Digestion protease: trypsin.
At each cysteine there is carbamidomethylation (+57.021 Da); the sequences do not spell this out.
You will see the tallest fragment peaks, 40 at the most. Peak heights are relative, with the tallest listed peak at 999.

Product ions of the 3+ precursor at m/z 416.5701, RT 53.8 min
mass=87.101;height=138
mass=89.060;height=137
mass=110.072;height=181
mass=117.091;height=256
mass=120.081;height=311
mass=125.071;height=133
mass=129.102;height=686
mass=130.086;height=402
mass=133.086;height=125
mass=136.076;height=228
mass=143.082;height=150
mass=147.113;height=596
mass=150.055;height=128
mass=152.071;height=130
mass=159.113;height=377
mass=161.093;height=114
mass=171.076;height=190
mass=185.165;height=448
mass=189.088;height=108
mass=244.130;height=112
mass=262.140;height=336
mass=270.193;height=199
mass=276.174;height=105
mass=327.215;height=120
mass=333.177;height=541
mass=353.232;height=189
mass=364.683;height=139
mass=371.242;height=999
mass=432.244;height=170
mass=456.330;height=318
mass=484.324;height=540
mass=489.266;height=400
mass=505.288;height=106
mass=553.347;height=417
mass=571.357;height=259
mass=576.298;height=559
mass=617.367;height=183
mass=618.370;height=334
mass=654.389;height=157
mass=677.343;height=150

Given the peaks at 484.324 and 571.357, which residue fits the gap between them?
Peak-to-peak difference 87.033; matches serine (S), residue mass 87.032.

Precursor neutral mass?
Multiplying (m/z − 1.00728) by 3 gives a neutral mass of 1246.688 Da.

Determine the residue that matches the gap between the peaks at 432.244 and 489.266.
Delta = 57.022; match: glycine (G) (residue mass 57.021).

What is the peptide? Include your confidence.
RITISTSGVADK (confidence 99%)

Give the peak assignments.
129.102 y_1-H2O; 130.086 y_1-NH3; 147.113 y_1; 161.093 internal ST-CO; 171.076 internal ST-H2O; 189.088 internal ST; 244.130 y_2-H2O; 262.140 y_2; 270.193 b_2; 333.177 y_3; 353.232 b_3-H2O; 371.242 b_3; 432.244 y_4; 456.330 a_4; 484.324 b_4; 489.266 y_5; 553.347 b_5-H2O; 571.357 b_5; 576.298 y_6; 654.389 b_6-H2O; 677.343 y_7

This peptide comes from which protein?
Dual-specificity RNA methyltransferase RlmN (rlmN, O25970, Helicobacter pylori), residues 199 to 210.

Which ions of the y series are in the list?
y1, y2, y3, y4, y5, y6 and y7.

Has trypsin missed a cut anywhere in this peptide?
Yes, 1: after R1.

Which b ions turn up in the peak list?
b2, b3, b4 and b5.